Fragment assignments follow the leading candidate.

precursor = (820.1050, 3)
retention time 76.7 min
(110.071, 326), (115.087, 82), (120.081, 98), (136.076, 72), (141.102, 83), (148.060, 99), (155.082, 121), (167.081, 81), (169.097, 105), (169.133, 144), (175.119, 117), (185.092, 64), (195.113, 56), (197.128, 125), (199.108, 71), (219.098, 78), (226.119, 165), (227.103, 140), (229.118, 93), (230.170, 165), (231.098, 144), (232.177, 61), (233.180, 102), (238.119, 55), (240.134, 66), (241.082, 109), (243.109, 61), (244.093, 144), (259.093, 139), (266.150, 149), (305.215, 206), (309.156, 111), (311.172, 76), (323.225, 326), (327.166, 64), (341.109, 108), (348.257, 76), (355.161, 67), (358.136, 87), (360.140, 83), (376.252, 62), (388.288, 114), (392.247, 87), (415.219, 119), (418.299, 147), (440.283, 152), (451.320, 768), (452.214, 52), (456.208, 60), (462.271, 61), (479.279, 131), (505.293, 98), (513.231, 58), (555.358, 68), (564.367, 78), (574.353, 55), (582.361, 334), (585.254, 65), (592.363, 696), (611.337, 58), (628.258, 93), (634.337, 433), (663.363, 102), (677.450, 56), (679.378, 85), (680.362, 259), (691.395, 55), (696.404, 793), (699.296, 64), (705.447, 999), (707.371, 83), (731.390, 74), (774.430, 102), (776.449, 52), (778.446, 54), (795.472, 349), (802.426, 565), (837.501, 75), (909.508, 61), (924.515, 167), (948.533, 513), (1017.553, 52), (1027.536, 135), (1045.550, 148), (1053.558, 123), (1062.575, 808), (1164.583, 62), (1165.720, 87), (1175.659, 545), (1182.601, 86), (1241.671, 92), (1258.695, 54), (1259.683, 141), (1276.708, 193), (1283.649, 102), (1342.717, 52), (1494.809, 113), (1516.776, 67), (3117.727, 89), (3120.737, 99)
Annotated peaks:
mz,ion
451.320,y1
582.361,y2
696.404,y3
795.472,y4
924.515,y5
1053.558,y6
1182.601,y7
1283.649,y8
392.247,b1
479.279,b2
592.363,b3
705.447,b4
948.533,b6
1062.575,b7
1175.659,b8
1276.708,b9
679.378,y3-NH3
778.446,y4-NH3
1164.583,y7-H2O
574.353,b3-H2O
1045.550,b7-NH3
1258.695,b9-H2O
1259.683,b9-NH3
1516.776,b11-H2O
564.367,a3
677.450,a4
229.118,int LD
231.098,int TE
241.082,int EE-H2O
243.109,int QN
244.093,int DQ
259.093,int EE
358.136,int DQN
360.140,int TEE
305.215,cleaved tag
Best candidate: (tmtpro)-SSLLDQNLTEEEVNMK(tmtpro)
Chance of being right: 99%
Lower-ranked matches: none close
Precursor error: +0.6 ppm | Backbone bonds with an ion: 14 of 15 | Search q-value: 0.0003 | Species: Rattus norvegicus | Precursor neutral mass: 2457.293 Da

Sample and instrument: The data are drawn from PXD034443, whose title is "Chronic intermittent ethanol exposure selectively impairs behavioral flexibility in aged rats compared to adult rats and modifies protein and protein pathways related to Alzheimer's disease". The origin of the sample is Rattus norvegicus. The sample: material: hippocampus; time: aged (70 weeks old at start); tmt mix: ethanol gavage and water gavage rats; fraction: 20. Protease for the digest: trypsin. Source instrument: Q Exactive HF.